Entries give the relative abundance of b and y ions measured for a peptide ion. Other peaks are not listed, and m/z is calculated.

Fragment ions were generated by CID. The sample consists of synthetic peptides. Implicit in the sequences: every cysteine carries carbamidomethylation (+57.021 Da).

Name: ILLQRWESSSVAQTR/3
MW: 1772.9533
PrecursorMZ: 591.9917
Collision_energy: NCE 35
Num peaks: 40
175.119 1 y(1)
227.175 11 b(2)
238.135 1 y(4)^2+
276.167 3 y(2)
287.669 1 y(5)^2+
331.185 1 y(6)^2+
340.259 2 b(3)
374.701 1 y(7)^2+
404.225 13 y(3)
405.753 2 b(6)^2+
418.217 2 y(8)^2+
468.318 2 b(4)
470.274 14 b(7)^2+
475.262 51 y(4)
482.738 1 y(9)^2+
513.790 5 b(8)^2+
557.306 11 b(9)^2+
574.331 28 y(5)
575.778 6 y(10)^2+
600.822 4 b(10)^2+
624.419 4 b(5)
650.356 22 b(11)^2+
653.829 6 y(11)^2+
661.363 11 y(6)
685.875 14 b(12)^2+
717.858 21 y(12)^2+
748.395 11 y(7)
749.904 5 b(13)^2+
774.400 100 y(13)^2+
800.428 3 b(14)^2+
810.498 3 b(6)
830.942 11 y(14)^2+
835.427 13 y(8)
939.541 4 b(7)
964.469 2 y(9)
1026.573 2 b(8)
1113.605 1 b(9)
1150.549 1 y(10)
1200.637 2 b(10)
1299.706 1 b(11)

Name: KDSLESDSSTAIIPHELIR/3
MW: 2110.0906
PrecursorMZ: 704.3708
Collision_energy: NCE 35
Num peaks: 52
201.147 1 y(3)^2+
244.129 1 b(2)
287.148 1 b(5)^2+
288.203 1 y(2)
331.161 1 b(3)
334.198 8 y(5)^2+
382.724 21 y(6)^2+
388.177 1 b(7)^2+
401.287 3 y(3)
431.693 1 b(8)^2+
439.266 5 y(7)^2+
444.245 1 b(4)
475.209 1 b(9)^2+
495.808 2 y(8)^2+
525.733 1 b(10)^2+
530.330 6 y(4)
531.327 4 y(9)^2+
561.251 7 b(11)^2+
573.288 5 b(5)
581.851 1 y(10)^2+
617.794 15 b(12)^2+
625.367 1 y(11)^2+
660.320 5 b(6)
667.389 7 y(5)
668.883 4 y(12)^2+
674.336 7 b(13)^2+
722.862 2 b(14)^2+
726.396 1 y(13)^2+
764.441 100 y(6)
775.347 3 b(7)
791.391 1 b(15)^2+
834.434 3 y(15)^2+
855.913 2 b(16)^2+
862.379 1 b(8)
877.525 16 y(7)
890.976 2 y(16)^2+
912.455 3 b(17)^2+
934.492 6 y(17)^2+
949.411 4 b(9)
968.997 5 b(18)^2+
990.609 8 y(8)
992.005 13 y(18)^2+
1050.459 2 b(10)
1061.647 2 y(9)
1121.496 17 b(11)
1162.694 1 y(10)
1234.580 18 b(12)
1249.726 1 y(11)
1336.758 1 y(12)
1347.664 8 b(13)
1451.785 1 y(13)
1538.817 1 y(14)

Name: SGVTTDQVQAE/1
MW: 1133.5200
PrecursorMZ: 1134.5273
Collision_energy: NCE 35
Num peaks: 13
345.177 1 b(4)
347.156 1 y(3)
446.225 4 y(4)
561.251 4 b(6)
574.283 6 y(5)
689.310 19 y(6)
788.378 74 b(8)
790.358 7 y(7)
891.405 14 y(8)
916.437 50 b(9)
987.474 100 b(10)
990.474 2 y(9)
1047.495 1 y(10)

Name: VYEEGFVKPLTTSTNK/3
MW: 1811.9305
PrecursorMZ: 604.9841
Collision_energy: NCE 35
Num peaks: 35
225.121 1 y(4)^2+
261.156 1 y(2)
263.139 8 b(2)
275.645 1 y(5)^2+
326.169 1 y(6)^2+
362.203 1 y(3)
392.182 2 b(3)
431.237 13 y(8)^2+
449.235 2 y(4)
476.742 3 b(8)^2+
495.285 6 y(9)^2+
521.224 4 b(4)
525.269 1 b(9)^2+
544.819 4 y(10)^2+
550.283 2 y(5)
578.246 1 b(5)
581.811 1 b(10)^2+
618.353 5 y(11)^2+
632.335 1 b(11)^2+
646.864 11 y(12)^2+
651.331 3 y(6)
711.385 21 y(13)^2+
725.314 3 b(6)
726.374 1 b(13)^2+
764.415 1 y(7)
775.907 100 y(14)^2+
776.898 11 b(14)^2+
824.383 10 b(7)
833.920 1 b(15)^2+
857.438 20 y(15)^2+
861.468 14 y(8)
952.477 5 b(8)
989.563 1 y(9)
1162.614 1 b(10)
1263.662 1 b(11)

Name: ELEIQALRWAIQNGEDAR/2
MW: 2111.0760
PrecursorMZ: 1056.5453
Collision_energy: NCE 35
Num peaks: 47
361.183 4 y(3)
372.177 2 b(3)
485.261 1 b(4)
487.239 1 y(9)^2+
490.226 1 y(4)
547.247 5 y(5)
570.314 1 b(9)^2+
580.278 1 y(10)^2+
605.833 1 b(10)^2+
613.319 1 b(5)
658.329 3 y(11)^2+
661.290 6 y(6)
662.375 2 b(11)^2+
684.356 2 b(6)
714.871 1 y(12)^2+
726.404 2 b(12)^2+
750.389 4 y(13)^2+
783.425 1 b(13)^2+
789.349 7 y(7)
797.440 3 b(7)
811.936 2 b(14)^2+
814.419 4 y(14)^2+
870.961 64 y(15)^2+
876.457 1 b(15)^2+
902.433 9 y(8)
933.971 3 b(16)^2+
935.482 12 y(16)^2+
953.541 15 b(8)
969.489 2 b(17)^2+
973.470 11 y(9)
992.024 22 y(17)^2+
1139.621 5 b(9)
1159.549 22 y(10)
1210.658 9 b(10)
1315.650 1 y(11)
1323.742 13 b(11)
1428.734 2 y(12)
1451.801 9 b(12)
1499.771 1 y(13)
1565.844 5 b(13)
1622.865 2 b(14)
1627.830 1 y(14)
1740.914 1 y(15)
1751.907 10 b(15)
1866.934 100 b(16)
1869.957 1 y(16)
1937.972 7 b(17)

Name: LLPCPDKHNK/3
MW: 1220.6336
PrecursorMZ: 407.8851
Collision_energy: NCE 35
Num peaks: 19
147.113 1 y(1)
227.175 12 b(2)
261.156 1 y(2)
263.658 1 y(4)^2+
321.172 1 y(5)^2+
324.228 1 b(3)
369.698 1 y(6)^2+
412.720 1 b(7)^2+
481.250 1 b(8)^2+
484.259 1 b(4)
498.240 100 y(8)^2+
526.310 1 y(4)
538.271 1 b(9)^2+
554.782 1 y(9)^2+
581.312 1 b(5)
641.337 1 y(5)
696.339 1 b(6)
738.389 1 y(6)
824.433 1 b(7)

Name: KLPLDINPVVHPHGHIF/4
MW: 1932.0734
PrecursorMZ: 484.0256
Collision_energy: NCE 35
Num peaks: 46
166.086 1 y(1)
170.123 1 b(3)^2+
204.108 1 y(5)^3+
208.618 1 y(3)^2+
226.665 1 b(4)^2+
236.459 1 y(6)^3+
237.129 1 y(4)^2+
242.186 9 b(2)
279.170 1 y(2)
282.145 1 y(7)^3+
305.658 1 y(5)^2+
315.168 1 y(8)^3+
339.239 1 b(3)
340.721 9 b(6)^2+
409.580 1 b(11)^3+
416.229 1 y(3)
422.714 1 y(7)^2+
452.323 6 b(4)
472.248 4 y(8)^2+
473.251 6 y(4)
506.624 1 b(14)^3+
521.783 5 y(9)^2+
545.337 1 b(10)^2+
570.309 100 y(10)^2+
590.005 5 b(16)^3+
602.333 5 y(16)^3+
610.310 1 y(5)
613.866 1 b(11)^2+
627.331 41 y(11)^2+
662.393 1 b(12)^2+
680.434 27 b(6)
683.873 2 y(12)^2+
707.362 3 y(6)
730.922 1 b(13)^2+
741.386 1 y(13)^2+
759.433 1 b(14)^2+
794.477 10 b(7)
827.962 1 b(15)^2+
844.421 1 y(7)
846.454 1 y(15)^2+
884.504 1 b(16)^2+
943.490 1 y(8)
990.598 1 b(9)
1042.558 1 y(9)
1089.667 1 b(10)
1139.611 1 y(10)

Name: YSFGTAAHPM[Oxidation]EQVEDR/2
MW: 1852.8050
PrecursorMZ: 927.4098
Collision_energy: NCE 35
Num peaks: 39
290.146 5 y(2)
398.171 1 b(3)
418.190 1 b(8)^2+
419.188 3 y(3)
455.193 1 b(4)
510.227 1 y(8)^2+
518.257 5 y(4)
540.234 1 b(10)^2+
556.240 2 b(5)
578.756 6 y(9)^2+
614.275 2 y(10)^2+
627.277 3 b(6)
646.315 7 y(5)
649.793 6 y(11)^2+
668.785 1 b(12)^2+
698.314 7 b(7)
700.317 7 y(12)^2+
718.319 6 b(13)^2+
728.828 8 y(13)^2+
775.358 6 y(6)
802.362 12 y(14)^2+
835.373 70 b(8)
840.354 2 b(15)^2+
845.878 7 y(15)^2+
932.426 1 b(9)
1019.446 100 y(8)
1079.462 2 b(10)
1156.505 37 y(9)
1208.504 5 b(11)
1227.542 16 y(10)
1298.579 7 y(11)
1336.563 3 b(12)
1399.627 1 y(12)
1435.631 4 b(13)
1456.649 1 y(13)
1564.674 8 b(14)
1603.717 1 y(14)
1679.701 11 b(15)
1690.749 1 y(15)

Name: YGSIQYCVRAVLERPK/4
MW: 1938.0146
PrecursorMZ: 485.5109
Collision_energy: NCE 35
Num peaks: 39
147.113 1 y(1)
177.108 1 y(4)^3+
200.637 5 y(3)^2+
221.092 14 b(2)
244.166 2 y(2)
247.825 1 y(6)^3+
265.158 1 y(4)^2+
271.504 1 y(7)^3+
308.124 7 b(3)
321.700 4 y(5)^2+
356.561 6 y(9)^3+
371.235 3 y(6)^2+
400.267 6 y(3)
409.905 7 y(10)^3+
464.259 53 y(11)^3+
529.309 8 y(4)
534.338 11 y(9)^2+
544.640 42 y(13)^3+
549.267 8 b(5)
564.269 3 b(9)^2+
573.651 68 y(14)^3+
592.658 100 y(15)^3+
598.310 8 b(15)^3+
599.787 5 b(10)^2+
614.353 30 y(10)^2+
642.393 13 y(5)
649.322 4 b(11)^2+
695.885 56 y(11)^2+
705.864 1 b(12)^2+
712.330 2 b(6)
741.462 2 y(6)
759.914 40 y(12)^2+
770.385 1 b(13)^2+
812.499 1 y(7)
816.456 1 y(13)^2+
848.435 1 b(14)^2+
872.361 1 b(7)
968.600 1 y(8)
971.429 1 b(8)

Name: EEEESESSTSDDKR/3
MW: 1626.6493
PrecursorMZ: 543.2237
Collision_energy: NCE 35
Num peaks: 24
175.119 3 y(1)
259.092 16 b(2)
267.138 2 y(4)^2+
303.214 7 y(2)
310.654 5 y(5)^2+
361.177 4 y(6)^2+
388.135 2 b(3)
404.693 12 y(7)^2+
418.241 3 y(3)
448.209 41 y(8)^2+
512.731 47 y(9)^2+
517.178 17 b(4)
533.268 39 y(4)
556.247 100 y(10)^2+
604.210 6 b(5)
620.300 3 y(5)
620.768 67 y(11)^2+
685.289 52 y(12)^2+
727.276 5 b(13)^2+
733.252 3 b(6)
808.380 1 y(7)
820.284 1 b(7)
895.412 1 y(8)
1111.486 1 y(10)

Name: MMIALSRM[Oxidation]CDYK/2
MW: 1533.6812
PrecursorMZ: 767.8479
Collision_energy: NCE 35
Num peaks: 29
263.088 6 b(2)
310.176 64 y(2)
376.172 5 b(3)
402.217 1 b(7)^2+
425.203 2 y(3)
447.209 6 b(4)
475.735 1 b(8)^2+
488.205 1 y(7)^2+
544.747 2 y(8)^2+
560.294 3 b(5)
580.265 4 y(9)^2+
585.234 4 y(4)
613.263 2 b(10)^2+
636.807 12 y(10)^2+
647.326 1 b(6)
694.795 1 b(11)^2+
702.328 4 y(11)^2+
732.269 5 y(5)
803.427 5 b(7)
888.370 4 y(6)
950.462 3 b(8)
975.402 14 y(7)
1088.486 8 y(8)
1110.493 3 b(9)
1159.523 8 y(9)
1225.520 100 b(10)
1272.608 3 y(10)
1388.583 12 b(11)
1403.648 1 y(11)